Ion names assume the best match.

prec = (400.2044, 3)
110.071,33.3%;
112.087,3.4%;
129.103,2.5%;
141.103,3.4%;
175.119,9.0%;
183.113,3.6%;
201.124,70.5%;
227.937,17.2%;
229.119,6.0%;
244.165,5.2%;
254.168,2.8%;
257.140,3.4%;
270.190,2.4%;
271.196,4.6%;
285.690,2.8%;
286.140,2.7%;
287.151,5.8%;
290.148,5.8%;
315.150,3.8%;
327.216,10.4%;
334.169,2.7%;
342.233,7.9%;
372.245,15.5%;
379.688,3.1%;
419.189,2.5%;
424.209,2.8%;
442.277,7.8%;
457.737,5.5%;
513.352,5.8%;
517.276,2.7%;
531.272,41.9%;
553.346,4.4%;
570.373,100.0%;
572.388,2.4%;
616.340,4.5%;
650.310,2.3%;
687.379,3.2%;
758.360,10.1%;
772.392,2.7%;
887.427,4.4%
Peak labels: y1 at 175.119, y2 at 290.148, y3 at 419.189, y6 at 758.360, y6++ at 379.688, y7++ at 457.737, y8++ at 531.272, b5++ at 334.169, b3-NH3 at 424.209, b5-NH3 at 650.310, a2 at 257.140, Imm-H at 110.071, Imm-R-NH3 at 112.087
Likeliest peptide: HFRPELEDR
Confidence in the match: 99%
Runners-up: nothing close
Theoretical neutral mass: 1197.5891 Da; Precursor error: +1.9 ppm; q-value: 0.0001; Species: Mus musculus; Observed mass: 1197.591 Da

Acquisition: Species listed for the study: Mus musculus and Heterocephalus glaber. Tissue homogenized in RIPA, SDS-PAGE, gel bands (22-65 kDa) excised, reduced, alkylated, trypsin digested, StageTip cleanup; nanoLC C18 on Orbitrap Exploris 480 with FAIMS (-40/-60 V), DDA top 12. Conditions of this sample: extract: in-gel tryptic digest. Peptides were generated by digestion with trypsin. The instrument in this experiment was Orbitrap Exploris 480; ions were fragmented by HCD.